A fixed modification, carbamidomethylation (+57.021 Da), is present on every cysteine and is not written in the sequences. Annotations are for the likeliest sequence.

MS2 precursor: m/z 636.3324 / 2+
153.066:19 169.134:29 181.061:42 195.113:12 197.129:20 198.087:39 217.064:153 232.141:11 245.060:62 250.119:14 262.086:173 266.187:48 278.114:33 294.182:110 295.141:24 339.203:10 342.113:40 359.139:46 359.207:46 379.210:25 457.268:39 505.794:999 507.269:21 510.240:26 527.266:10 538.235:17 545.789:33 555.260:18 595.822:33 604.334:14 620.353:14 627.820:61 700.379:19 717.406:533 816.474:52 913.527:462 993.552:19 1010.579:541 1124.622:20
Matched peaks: 232.141 (y2), 379.210 (y3), 507.269 (y4), 620.353 (y5), 717.406 (y6), 359.207 (y6²⁺), 816.474 (y7), 913.527 (y8), 457.268 (y8²⁺), 1010.579 (y9), 505.794 (y9²⁺), 1124.622 (y10), 262.086 (b2), 359.139 (b3), 555.260 (b5), 700.379 (y6-NH3), 993.552 (y9-NH3), 198.087 (b2-CH4SO), 245.060 (b2-NH3), 295.141 (b3-CH4SO), 342.113 (b3-NH3), 538.235 (b5-NH3), 527.266 (a5), 604.334 (precursor-CH4SO²⁺), 627.820 (precursor-NH3²⁺), 169.134 (int. PV-CO), 195.113 (int. PP), 197.129 (int. PV), 294.182 (int. PPV), 339.203 (int. PLQ)
Proposed sequence: M[Oxidation]NPPVPLQFGR (confident)
Formula: C57H90N16O15S
Intensity explained: 90%
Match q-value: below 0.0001
Measured neutral mass: 1270.650 Da
Order taken from the database: G10-R11

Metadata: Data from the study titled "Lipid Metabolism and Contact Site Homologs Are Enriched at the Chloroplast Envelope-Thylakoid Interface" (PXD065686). Sample origin: Lathyrus oleraceus. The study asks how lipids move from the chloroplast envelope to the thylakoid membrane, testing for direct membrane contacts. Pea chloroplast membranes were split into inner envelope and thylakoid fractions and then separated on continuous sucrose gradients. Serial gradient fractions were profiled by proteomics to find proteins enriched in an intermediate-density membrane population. Experimental condition: material: chloroplast membrane fraction; extract: sucrose gradient membrane fraction, in-gel tryptic digest. Enzyme: trypsin. Run on Orbitrap Eclipse.